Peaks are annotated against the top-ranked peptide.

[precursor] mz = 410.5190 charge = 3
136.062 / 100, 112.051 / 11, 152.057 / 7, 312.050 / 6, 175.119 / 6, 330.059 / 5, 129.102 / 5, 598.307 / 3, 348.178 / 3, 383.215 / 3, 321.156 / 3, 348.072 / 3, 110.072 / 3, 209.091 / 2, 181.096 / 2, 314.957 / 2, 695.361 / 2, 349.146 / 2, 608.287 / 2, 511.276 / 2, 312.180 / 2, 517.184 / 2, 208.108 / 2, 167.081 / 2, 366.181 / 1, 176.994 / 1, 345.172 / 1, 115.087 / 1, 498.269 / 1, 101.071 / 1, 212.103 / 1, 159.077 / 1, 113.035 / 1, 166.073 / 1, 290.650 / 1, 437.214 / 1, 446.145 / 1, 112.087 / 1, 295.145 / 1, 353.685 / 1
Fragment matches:
m/z 175.119: y1 +R
m/z 312.180: y2 +H
m/z 383.215: y3 +A
m/z 511.276: y4 +Q
m/z 598.307: y5 +S
m/z 695.361: y6 +P
m/z 348.178: y6(2+)
m/z 290.650: y5-H2O(2+)
m/z 208.108: b2-H2O
m/z 209.091: b2-NH3
m/z 295.145: b3-H3PO4
m/z 366.181: b4-H3PO4
m/z 446.145: b4-H2O
m/z 437.214: b5-H3PO4
m/z 517.184: b5-H2O
m/z 101.071: a1
m/z 110.072: Imm-H
m/z 112.087: Imm-R-NH3
First choice: QPS(+79.97)AAPSQAHR
Est. probability: 0.99
Modifications: phosphorylation on S3
Formula: C47H77N18O19P
Share of listed intensity explained: 19%
Cleavages seen: 6 of 10
Precursor neutral mass: 1228.535 Da
Stretches of unproven order: Q1-A5

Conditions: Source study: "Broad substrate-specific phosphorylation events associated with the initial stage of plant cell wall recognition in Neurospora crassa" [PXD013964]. The sample was sourced from Neurospora crassa. Conditions of this sample: strain: FGSC 2489; genotype: wild type; medium: Vogel's salts, pre-grown on 2% sucrose; treatment: D-galacturonic acid + L-rhamnose; dose: 1 mM each; time: 2 minute; extract: IMAC phosphopeptide enrichment. Instrument used: Q Exactive.